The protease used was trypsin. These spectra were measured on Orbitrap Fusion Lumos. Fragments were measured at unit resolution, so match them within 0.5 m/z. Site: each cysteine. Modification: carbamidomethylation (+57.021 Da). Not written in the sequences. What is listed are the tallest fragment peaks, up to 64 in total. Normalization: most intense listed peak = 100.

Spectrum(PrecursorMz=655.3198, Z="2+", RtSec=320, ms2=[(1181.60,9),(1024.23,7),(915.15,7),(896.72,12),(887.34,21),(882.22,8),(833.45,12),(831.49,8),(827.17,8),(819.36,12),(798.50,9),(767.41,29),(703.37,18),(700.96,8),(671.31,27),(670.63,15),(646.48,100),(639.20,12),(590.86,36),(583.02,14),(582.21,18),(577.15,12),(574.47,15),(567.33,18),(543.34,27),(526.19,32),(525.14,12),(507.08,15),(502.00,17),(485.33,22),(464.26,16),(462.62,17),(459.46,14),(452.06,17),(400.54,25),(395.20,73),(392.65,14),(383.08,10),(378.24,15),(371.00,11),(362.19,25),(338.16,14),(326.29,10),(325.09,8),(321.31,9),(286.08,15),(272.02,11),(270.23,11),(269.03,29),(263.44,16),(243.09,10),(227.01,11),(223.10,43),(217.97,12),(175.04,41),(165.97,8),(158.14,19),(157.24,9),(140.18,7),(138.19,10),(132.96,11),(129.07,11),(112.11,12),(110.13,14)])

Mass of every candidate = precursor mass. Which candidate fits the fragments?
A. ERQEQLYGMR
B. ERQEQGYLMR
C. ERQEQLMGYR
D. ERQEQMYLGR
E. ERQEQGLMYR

It's C: ERQEQLMGYR. Count the b and y ions that match: 11 for A, 10 for B, 14 for C, 9 for D and 11 for E.

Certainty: high
Peak annotations: 646.48: precursor-H2O++ | 395.20: y3 | 175.04: y1 | 590.86: y9++ | 526.19: y4 | 269.03: b2-NH3 | 767.41: y6 | 543.34: b4 | 671.31: b5 | 286.08: b2 | 338.16: y2 | 639.20: y5 | 525.14: b4-H2O